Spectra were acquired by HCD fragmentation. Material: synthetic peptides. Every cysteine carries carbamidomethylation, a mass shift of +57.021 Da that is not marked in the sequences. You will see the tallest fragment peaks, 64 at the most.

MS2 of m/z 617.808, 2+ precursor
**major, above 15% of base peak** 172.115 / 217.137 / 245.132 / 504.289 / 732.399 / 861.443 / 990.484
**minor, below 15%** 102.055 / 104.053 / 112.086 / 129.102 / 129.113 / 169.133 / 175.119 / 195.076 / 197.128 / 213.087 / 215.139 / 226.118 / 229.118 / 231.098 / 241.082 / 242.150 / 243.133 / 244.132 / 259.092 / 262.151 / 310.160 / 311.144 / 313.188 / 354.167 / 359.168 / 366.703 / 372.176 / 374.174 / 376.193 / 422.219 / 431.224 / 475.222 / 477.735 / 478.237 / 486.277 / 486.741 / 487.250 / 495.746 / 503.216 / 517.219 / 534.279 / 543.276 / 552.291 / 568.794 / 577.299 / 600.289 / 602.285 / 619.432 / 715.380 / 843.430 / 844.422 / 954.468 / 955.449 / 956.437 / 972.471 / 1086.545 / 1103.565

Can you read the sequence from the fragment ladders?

Precursor neutral mass is 1233.601 Da (m/z 617.808, charge state 2+).

Take water plus a proton (19.018) as the start and read the y series from the C-terminus:
y1 175.119: +156.101 = R
y2 262.151: +87.032 = S
y3 376.193: +114.042 = N
y4 504.289: +128.096 = K
y6 732.399: +228.110 = a gap that could be D + L/I, or E + V, or M + P
y7 861.443: +129.044 = E
y8 990.484: +129.041 = E
y9 1103.565: +113.081 = L/I
How far from the last y ion to MH+? 131.04 = M

b series, N-terminal end first, starting from the mass of a proton (1.007):
b2 245.132: +244.125 = a gap that could be F + P, or L/I + M
b3 374.174: +129.042 = E
b4 503.216: +129.042 = E

From these steps alone: MLEE<gap 228.110>KNSR. I and L are not distinguished.

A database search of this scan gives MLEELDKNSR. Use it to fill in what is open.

228.110 = LD (calculated 228.111)
The whole peptide comes to 1233.602 Da, against 1233.601 measured.

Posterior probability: 99%
Peak identities: 102.055 = imm. E, 104.053 = imm. M, 112.086 = imm. R-NH3, 129.113 = imm. R, 175.119 = y1, 215.139 = internal-LE-CO, 217.137 = a2, 229.118 = internal-LD, 231.098 = internal-EE-CO, 241.082 = internal-EE-H2O, 243.133 = internal-LE, 245.132 = b2, 259.092 = internal-EE, 262.151 = y2, 310.160 = y5^2+, 354.167 = internal-LEE-H2O, 359.168 = y3-NH3, 366.703 = y6^2+, 372.176 = internal-LEE, 374.174 = b3, 376.193 = y3, 422.219 = y7-H2O^2+, 431.224 = y7^2+, 475.222 = a4, 486.277 = y4-H2O, 486.741 = y8-H2O^2+, 495.746 = y8^2+, 503.216 = b4, 504.289 = y4, 552.291 = y9^2+, 602.285 = y5-NH3, 715.380 = y6-NH3, 732.399 = y6, 843.430 = y7-H2O, 844.422 = y7-NH3, 861.443 = y7, 955.449 = b8-H2O, 956.437 = b8-NH3, 972.471 = y8-H2O, 990.484 = y8, 1086.545 = y9-NH3, 1103.565 = y9